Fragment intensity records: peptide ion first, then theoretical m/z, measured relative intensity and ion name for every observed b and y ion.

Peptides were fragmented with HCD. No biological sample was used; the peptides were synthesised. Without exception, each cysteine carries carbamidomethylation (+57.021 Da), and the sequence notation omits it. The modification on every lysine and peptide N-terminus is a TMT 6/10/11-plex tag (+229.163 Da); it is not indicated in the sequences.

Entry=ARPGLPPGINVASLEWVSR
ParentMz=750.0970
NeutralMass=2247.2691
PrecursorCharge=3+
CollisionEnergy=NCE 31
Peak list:
	(411.263,25) "b6++"
	(544.843,50) "b9++"
	(547.299,25) "y4"
	(601.864,100) "b10++"
	(651.398,75) "b11++"
	(686.917,50) "b12++"
	(724.467,25) "b5"
	(730.433,25) "b13++"
	(762.912,75) "y14++"
	(851.496,50) "b15++"
	(876.457,50) "y7"
	(947.495,100) "y8"
	(1046.563,100) "y9"
	(1160.606,50) "y10"

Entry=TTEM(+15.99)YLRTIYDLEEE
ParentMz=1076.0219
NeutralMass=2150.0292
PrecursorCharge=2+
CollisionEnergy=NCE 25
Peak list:
	(277.103,2) "y2"
	(331.218,4) "b1"
	(406.146,2) "y3"
	(432.266,2) "b2"
	(519.230,2) "y4"
	(561.308,8) "b3"
	(570.800,2) "b7++"
	(621.323,2) "b8++"
	(634.257,2) "y5"
	(677.866,7) "b9++"
	(759.397,8) "b10++"
	(797.320,3) "y6"
	(816.911,100) "b11++"
	(873.453,18) "b12++"
	(937.974,32) "b13++"
	(984.491,3) "b6"
	(1002.495,38) "b14++"
	(1140.592,2) "b7"
	(1167.553,2) "y9"
	(1280.637,2) "y10"

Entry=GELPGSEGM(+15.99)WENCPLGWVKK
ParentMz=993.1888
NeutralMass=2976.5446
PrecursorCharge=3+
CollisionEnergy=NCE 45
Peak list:
	(287.192,17) "b1"
	(367.270,2) "y2++"
	(376.276,26) "y1"
	(416.234,100) "b2"
	(416.805,1) "y3++"
	(509.844,2) "y4++"
	(529.318,71) "b3"
	(538.355,3) "y5++"
	(594.897,1) "y6++"
	(626.371,5) "b4"
	(643.423,6) "y7++"
	(683.393,18) "b5"
	(733.534,20) "y2"
	(770.425,14) "b6"
	(832.602,11) "y3"
	(899.467,14) "b7"
	(956.489,31) "b8"
	(1011.539,6) "y12++"
	(1018.681,4) "y4"
	(1075.703,12) "y5"
	(1103.524,6) "b9"
	(1188.787,3) "y6"
	(1285.840,6) "y7"

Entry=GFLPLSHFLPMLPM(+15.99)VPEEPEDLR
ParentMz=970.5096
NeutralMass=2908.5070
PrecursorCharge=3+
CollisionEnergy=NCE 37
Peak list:
	(175.119,15) "y1"
	(287.192,4) "b1"
	(288.203,85) "y2"
	(403.230,5) "y3"
	(434.260,18) "b2"
	(491.290,80) "b7++"
	(547.344,58) "b3"
	(564.824,66) "b8++"
	(621.366,30) "b9++"
	(629.325,28) "y5"
	(644.397,8) "b4"
	(669.892,6) "b10++"
	(735.412,5) "b11++"
	(757.481,35) "b5"
	(758.368,10) "y6"
	(844.513,100) "b6"
	(981.572,19) "b7"
	(984.463,44) "y8"
	(1083.532,11) "y9"
	(1128.640,14) "b8"
	(1241.724,11) "b9"
	(1327.620,13) "y11"
	(1668.797,5) "y14"

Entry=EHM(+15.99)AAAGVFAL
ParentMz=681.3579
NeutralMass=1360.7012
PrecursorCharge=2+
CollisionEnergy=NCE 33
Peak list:
	(132.102,2) "y1"
	(203.139,4) "y2"
	(350.207,3) "y3"
	(393.194,18) "b5++"
	(428.713,19) "b6++"
	(457.224,100) "b7++"
	(496.272,2) "b2"
	(506.758,29) "b8++"
	(580.292,6) "b9++"
	(615.811,1) "b10++"
	(714.344,1) "b4"
	(785.381,2) "b5"
	(856.418,2) "b6"
	(913.440,4) "b7"
	(1012.508,5) "b8"

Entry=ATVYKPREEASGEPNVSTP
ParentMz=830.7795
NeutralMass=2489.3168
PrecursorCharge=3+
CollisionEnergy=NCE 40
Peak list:
	(116.071,66) "y1"
	(217.118,22) "y2"
	(301.207,17) "b1"
	(402.255,14) "b2"
	(501.323,12) "b3"
	(511.326,15) "b5++"
	(637.903,2) "b7++"
	(664.387,8) "b4"
	(702.424,4) "b8++"
	(766.945,10) "b9++"
	(802.464,5) "b10++"
	(845.980,7) "b11++"
	(874.491,21) "b12++"
	(939.012,100) "b13++"
	(987.538,6) "b14++"
	(1021.645,11) "b5"
	(1044.560,63) "b15++"
	(1045.042,59) "y17++"
	(1094.094,2) "b16++"

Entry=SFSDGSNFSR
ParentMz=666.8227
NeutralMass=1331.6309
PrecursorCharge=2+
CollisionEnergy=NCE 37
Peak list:
	(175.119,16) "y1"
	(262.151,3) "y2"
	(317.202,10) "b1"
	(409.219,2) "y3"
	(464.271,5) "b2"
	(551.303,4) "b3"
	(610.294,1) "y5"
	(666.330,30) "b4"
	(667.316,100) "y6"
	(723.351,7) "b5"
	(810.383,9) "b6"
	(869.375,6) "y8"
	(924.426,17) "b7"
	(1016.443,6) "y9"
	(1071.495,3) "b8"

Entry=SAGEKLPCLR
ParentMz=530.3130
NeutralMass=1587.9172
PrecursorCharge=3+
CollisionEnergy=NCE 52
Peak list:
	(175.119,100) "y1"
	(288.203,23) "y2"
	(317.202,37) "b1"
	(445.261,34) "b3"
	(448.234,6) "y3"
	(466.284,72) "b5++"
	(508.318,3) "y6++"
	(522.826,11) "b6++"
	(545.286,40) "y4"
	(574.303,41) "b4"
	(658.370,8) "y5"

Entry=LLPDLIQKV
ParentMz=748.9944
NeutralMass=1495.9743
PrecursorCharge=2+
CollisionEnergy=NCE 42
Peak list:
	(343.254,100) "b1"
	(456.338,42) "b2"
	(475.344,16) "y2"
	(603.403,18) "y3"
	(668.418,20) "b4"
	(716.487,6) "y4"
	(781.502,7) "b5"
	(829.571,8) "y5"
	(894.586,3) "b6"
	(944.598,2) "y6"
	(1022.645,2) "b7"
	(1041.651,14) "y7"
	(1154.735,3) "y8"

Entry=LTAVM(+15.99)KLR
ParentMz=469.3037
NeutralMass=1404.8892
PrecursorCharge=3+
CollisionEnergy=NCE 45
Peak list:
	(175.119,100) "y1"
	(288.203,12) "y2"
	(323.234,9) "y3++"
	(343.254,54) "b1"
	(444.302,74) "b2"
	(515.339,92) "b3"
	(614.407,34) "b4"
	(645.461,4) "y3"

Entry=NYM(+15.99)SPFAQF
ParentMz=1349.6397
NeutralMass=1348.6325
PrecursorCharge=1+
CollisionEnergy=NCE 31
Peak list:
	(294.145,7) "y2"
	(344.213,64) "b1"
	(365.182,7) "y3"
	(507.276,100) "b2"
	(609.303,44) "y5"
	(654.312,75) "b3"
	(696.335,15) "y6"
	(741.344,75) "b4"
	(985.465,43) "b6"
	(1056.502,49) "b7"
	(1184.561,38) "b8"

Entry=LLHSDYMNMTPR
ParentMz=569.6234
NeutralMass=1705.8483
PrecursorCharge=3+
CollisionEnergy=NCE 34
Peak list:
	(175.119,6) "y1"
	(272.172,7) "y2"
	(297.202,30) "b3++"
	(340.718,15) "b4++"
	(343.254,12) "b1"
	(373.219,10) "y3"
	(398.232,100) "b5++"
	(456.338,53) "b2"
	(479.763,33) "b6++"
	(504.260,14) "y4"
	(545.284,4) "b7++"
	(593.397,11) "b3"
	(602.305,10) "b8++"
	(618.303,38) "y5"
	(626.266,1) "y10++"
	(667.825,2) "b9++"
	(680.429,2) "b4"
	(749.343,25) "y6"
	(795.456,7) "b5"
	(912.407,19) "y7"
	(958.520,2) "b6"
	(1027.434,9) "y8"
	(1114.466,12) "y9"

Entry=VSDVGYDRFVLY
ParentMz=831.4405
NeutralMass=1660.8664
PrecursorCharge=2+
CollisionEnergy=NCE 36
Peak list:
	(182.081,6) "y1"
	(295.165,10) "y2"
	(329.239,39) "b1"
	(416.271,13) "b2"
	(531.298,100) "b3"
	(561.293,31) "b8++"
	(630.366,26) "b4"
	(634.827,11) "b9++"
	(684.361,20) "b10++"
	(687.387,34) "b5"
	(697.403,48) "y5"
	(740.904,12) "b11++"
	(812.430,4) "y6"
	(850.451,15) "b6"
	(965.478,23) "b7"
	(975.493,2) "y7"
	(1032.515,9) "y8"
	(1131.583,44) "y9"
	(1246.610,5) "y10"
	(1333.642,18) "y11"

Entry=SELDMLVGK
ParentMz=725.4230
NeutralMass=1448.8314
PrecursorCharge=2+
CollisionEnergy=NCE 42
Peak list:
	(317.202,32) "b1"
	(376.276,29) "y1"
	(433.297,80) "y2"
	(446.245,57) "b2"
	(532.366,34) "y3"
	(559.329,13) "b3"
	(645.450,15) "y4"
	(674.356,100) "b4"
	(776.490,19) "y5"
	(805.396,43) "b5"
	(891.517,10) "y6"
	(918.480,29) "b6"
	(1004.601,3) "y7"
	(1017.549,10) "b7"
	(1074.570,2) "b8"
	(1133.644,2) "y8"